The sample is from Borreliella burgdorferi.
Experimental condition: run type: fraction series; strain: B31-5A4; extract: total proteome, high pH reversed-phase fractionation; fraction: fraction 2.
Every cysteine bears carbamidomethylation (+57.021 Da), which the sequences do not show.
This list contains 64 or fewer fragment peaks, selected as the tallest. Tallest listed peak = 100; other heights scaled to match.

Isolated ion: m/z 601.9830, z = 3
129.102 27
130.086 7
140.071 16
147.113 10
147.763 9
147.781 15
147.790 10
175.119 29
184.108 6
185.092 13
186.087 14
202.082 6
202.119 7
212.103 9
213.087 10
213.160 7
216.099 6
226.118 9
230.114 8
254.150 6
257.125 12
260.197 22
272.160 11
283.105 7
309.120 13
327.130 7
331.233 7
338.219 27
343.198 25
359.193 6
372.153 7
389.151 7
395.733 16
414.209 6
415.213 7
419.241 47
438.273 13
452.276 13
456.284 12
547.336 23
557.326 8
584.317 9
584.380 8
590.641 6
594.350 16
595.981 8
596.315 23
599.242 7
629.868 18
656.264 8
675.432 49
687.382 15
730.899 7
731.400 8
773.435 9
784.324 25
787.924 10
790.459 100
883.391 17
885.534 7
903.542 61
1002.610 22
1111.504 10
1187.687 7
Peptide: QTNSDAGQVIN[Deamidated]KKPFR
Confidence in the match: 99%
Modifications: deamidation on N11
Elemental formula: C77H126N24O26
Theoretical neutral mass: 1802.9275 Da
Explained intensity: 71%
Backbone bonds with an ion: 12 of 15
Neutral mass: 1802.927 Da
Stretches of unproven order: Q1-T2, G7-Q8, P14-F15
Identified fragments: 790.459 y6; 903.542 y7; 675.432 y5; 419.241 y3; 175.119 y1; 338.219 y5(2+); 784.324 b8-18; 596.315 precursor-17(3+); 547.336 y4; 1002.610 y8; 629.868 y11(2+); 883.391 b9-18; 594.350 y10(2+); 395.733 y6(2+); 687.382 y12(2+); 186.087 internal GQ; 452.276 y7(2+); 456.284 internal VIN[Deamidated]K; 257.125 internal AGQ; 1111.504 b11-18; 787.924 y14(2+); 213.087 b2-17; 773.435 y6-17; 212.103 b2-18; 731.400 y13(2+)+i; 595.981 precursor-18(3+); 230.114 b2; 557.326 y9-17(2+); 656.264 b7-18; 1187.687 y10; 202.119 a2; 372.153 internal DAGQ; 730.899 y13(2+); 327.130 b3-17; 213.160 internal VI; 599.242 b6-18; 202.082 internal NS; 216.099 internal TN